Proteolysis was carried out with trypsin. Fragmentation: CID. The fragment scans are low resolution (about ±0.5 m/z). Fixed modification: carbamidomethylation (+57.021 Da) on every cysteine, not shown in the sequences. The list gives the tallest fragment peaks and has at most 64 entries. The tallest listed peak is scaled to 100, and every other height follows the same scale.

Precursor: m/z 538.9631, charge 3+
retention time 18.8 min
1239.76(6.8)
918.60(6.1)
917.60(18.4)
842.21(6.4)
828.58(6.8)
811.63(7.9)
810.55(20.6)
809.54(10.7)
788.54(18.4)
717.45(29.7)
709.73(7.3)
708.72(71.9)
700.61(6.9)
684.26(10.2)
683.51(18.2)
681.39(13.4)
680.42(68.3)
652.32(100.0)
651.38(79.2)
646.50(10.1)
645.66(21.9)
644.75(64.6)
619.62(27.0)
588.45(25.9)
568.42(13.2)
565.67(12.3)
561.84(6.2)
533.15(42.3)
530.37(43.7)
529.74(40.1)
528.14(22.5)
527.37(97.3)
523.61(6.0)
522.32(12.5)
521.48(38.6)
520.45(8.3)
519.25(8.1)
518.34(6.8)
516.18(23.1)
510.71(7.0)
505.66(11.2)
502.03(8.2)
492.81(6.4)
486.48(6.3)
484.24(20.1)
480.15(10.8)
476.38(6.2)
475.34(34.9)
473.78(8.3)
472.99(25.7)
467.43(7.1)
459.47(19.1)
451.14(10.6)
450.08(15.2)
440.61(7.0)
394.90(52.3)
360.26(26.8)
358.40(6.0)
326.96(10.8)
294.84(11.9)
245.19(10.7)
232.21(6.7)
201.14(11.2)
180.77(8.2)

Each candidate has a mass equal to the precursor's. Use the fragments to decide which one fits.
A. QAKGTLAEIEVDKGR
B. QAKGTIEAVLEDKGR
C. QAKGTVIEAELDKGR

C fits best.

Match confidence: 0.99
Fragment ions: y3²⁺ (180.77), y2 (232.21), y5²⁺ (294.84), y3 (360.26), y7²⁺ (394.90), b9²⁺ (450.08), y8²⁺ (459.47), y13³⁺ (472.99), y4 (475.34), y4+i (476.38), b5 (486.48), y9²⁺ (516.18), precursor-H2O³⁺ (533.15), b11-H2O²⁺ (561.84), y10²⁺ (565.67), b6-NH3 (568.42), y5 (588.45), b12-H2O²⁺ (619.62), y12²⁺ (644.75), b13-H2O²⁺ (683.51), y13²⁺ (708.72), y6 (717.45), y7 (788.54), b8-H2O (809.54), b8-NH3 (810.55), b8-NH3+i (811.63), y8 (917.60), y8+i (918.60)